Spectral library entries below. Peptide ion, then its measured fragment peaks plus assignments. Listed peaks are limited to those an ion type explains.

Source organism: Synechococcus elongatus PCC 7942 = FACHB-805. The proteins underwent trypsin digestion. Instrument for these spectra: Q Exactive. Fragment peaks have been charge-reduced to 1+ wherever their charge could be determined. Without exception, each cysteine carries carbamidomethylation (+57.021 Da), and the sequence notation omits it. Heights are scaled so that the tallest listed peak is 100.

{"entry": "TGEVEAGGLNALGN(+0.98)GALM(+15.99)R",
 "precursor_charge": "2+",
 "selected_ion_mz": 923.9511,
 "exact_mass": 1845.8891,
 "mz_array": [129.066, 131.081, 159.076, 175.119, 187.071, 201.123, 229.119, 260.122, 286.139, 288.119, 322.153, 359.193, 387.187, 498.223, 499.297, 563.294, 671.346, 678.318, 735.344, 784.431, 848.425, 919.469, 1033.507, 1196.633, 1203.608, 1260.631, 1331.675],
 "intensity_array": [10, 6, 42, 20, 24, 7, 25, 7, 14, 100, 6, 10, 16, 9, 44, 47, 31, 10, 54, 16, 15, 7, 24, 29, 6, 16, 33],
 "ann": ["internal-AG", "a2", "b2", "y1", "internal-GE", "internal-EV-28", "internal-EV", "a3", "internal-GEV", "b3", "y2", "a4", "b4", "b5-18", "y5-64", "y5", "y7-64", "y6", "y7", "y8-64", "y8", "y9", "y10", "y13-64", "y12", "y13", "y14"]}
Match probability: 99%

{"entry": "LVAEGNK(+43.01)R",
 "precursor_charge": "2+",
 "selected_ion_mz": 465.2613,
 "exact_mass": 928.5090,
 "mz_array": [143.118, 158.092, 171.112, 173.092, 175.118, 185.164, 201.086, 213.159, 284.196, 329.193, 346.218, 460.260, 500.257, 517.283, 629.299, 646.325, 700.335, 717.362, 799.401, 816.429],
 "intensity_array": [3, 2, 4, 8, 12, 100, 6, 34, 5, 1, 1, 2, 10, 28, 6, 15, 33, 68, 3, 6],
 "ann": ["internal-VA-28", "y1-17", "internal-VA", "internal-AE-28", "y1", "a2", "internal-AE", "b2", "b3", "y2-17", "y2", "y3", "y4-17", "y4", "y5-17", "y5", "y6-17", "y6", "y7-17", "y7"]}
Match probability: 90%